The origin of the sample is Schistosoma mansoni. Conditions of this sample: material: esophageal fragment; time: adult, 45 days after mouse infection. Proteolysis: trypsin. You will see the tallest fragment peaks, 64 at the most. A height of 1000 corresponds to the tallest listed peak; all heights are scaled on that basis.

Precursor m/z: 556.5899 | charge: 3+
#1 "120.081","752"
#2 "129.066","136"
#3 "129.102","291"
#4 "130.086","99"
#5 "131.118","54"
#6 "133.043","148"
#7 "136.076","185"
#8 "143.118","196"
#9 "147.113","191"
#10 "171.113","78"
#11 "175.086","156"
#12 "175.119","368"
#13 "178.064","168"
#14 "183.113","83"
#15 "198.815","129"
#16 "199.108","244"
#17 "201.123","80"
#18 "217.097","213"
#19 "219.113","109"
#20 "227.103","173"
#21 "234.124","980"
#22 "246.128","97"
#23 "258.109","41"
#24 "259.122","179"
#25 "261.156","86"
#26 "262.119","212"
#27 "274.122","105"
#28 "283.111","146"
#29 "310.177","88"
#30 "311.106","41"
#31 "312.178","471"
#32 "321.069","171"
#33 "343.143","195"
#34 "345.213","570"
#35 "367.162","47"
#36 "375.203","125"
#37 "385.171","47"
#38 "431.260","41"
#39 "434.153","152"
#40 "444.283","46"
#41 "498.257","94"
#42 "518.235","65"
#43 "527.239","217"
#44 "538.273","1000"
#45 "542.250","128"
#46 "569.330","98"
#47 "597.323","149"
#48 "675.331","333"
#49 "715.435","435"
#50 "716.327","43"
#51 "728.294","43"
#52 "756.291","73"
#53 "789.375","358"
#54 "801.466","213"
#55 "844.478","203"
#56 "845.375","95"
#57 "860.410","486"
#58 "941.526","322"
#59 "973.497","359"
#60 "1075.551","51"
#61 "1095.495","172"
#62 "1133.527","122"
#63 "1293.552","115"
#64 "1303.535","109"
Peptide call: NFIC[Carbamidomethyl]C[Carbamidomethyl]LANHPEHR [0.99]
Modified residues: carbamidomethylation on C4 and carbamidomethylation on C5; Theoretical neutral mass: 1666.7457 Da; Mass error: +1.3 ppm; Share of listed intensity explained: 52%; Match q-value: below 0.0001; Measured neutral mass: 1666.748 Da; Order not shown by the fragments: N1-F2, P10-E11
Fragment assignments: 120.081 is imm. F, 133.043 is imm. C(cam), 175.119 is y1, 199.108 is PE-CO internal, 227.103 is PE internal, 234.124 is a2, 246.128 is IC[Carbamidomethyl]-CO internal, 262.119 is b2, 274.122 is IC[Carbamidomethyl] internal, 312.178 is y2, 321.069 is C[Carbamidomethyl]C[Carbamidomethyl] internal, 375.203 is b3, 434.153 is IC[Carbamidomethyl]C[Carbamidomethyl] internal, 538.273 is y4, 675.331 is y5, 789.375 is y6, 860.410 is y7, 973.497 is y8, 1133.527 is y9, 1293.552 is y10